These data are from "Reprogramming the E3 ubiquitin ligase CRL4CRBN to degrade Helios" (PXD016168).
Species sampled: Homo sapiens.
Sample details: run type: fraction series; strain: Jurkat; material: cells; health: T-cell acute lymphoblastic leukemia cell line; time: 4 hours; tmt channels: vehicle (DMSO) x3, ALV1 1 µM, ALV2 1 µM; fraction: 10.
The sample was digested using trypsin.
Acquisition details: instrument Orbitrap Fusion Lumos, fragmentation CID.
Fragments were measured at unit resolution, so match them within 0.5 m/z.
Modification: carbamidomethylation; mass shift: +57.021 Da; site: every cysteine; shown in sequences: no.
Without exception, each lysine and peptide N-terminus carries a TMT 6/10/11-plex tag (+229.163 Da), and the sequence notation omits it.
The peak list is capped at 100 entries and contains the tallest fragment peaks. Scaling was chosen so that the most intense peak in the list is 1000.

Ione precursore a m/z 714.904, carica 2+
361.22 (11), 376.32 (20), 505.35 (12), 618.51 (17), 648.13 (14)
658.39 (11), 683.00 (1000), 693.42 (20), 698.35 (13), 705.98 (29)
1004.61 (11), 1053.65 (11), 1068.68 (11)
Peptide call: MFGM(ox)VLEK
Est. probability: 90%
Calculated monoisotopic mass: 1427.7922 Da | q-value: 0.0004 | Protein: Exportin-2 (CSE1L, P55060) | Precursor neutral mass: 1427.793 Da
Ions assigned: y1 376.32; y2 505.35; y3 618.51; b1 361.22; b7 1053.65; precursor-H2O(2+) 705.98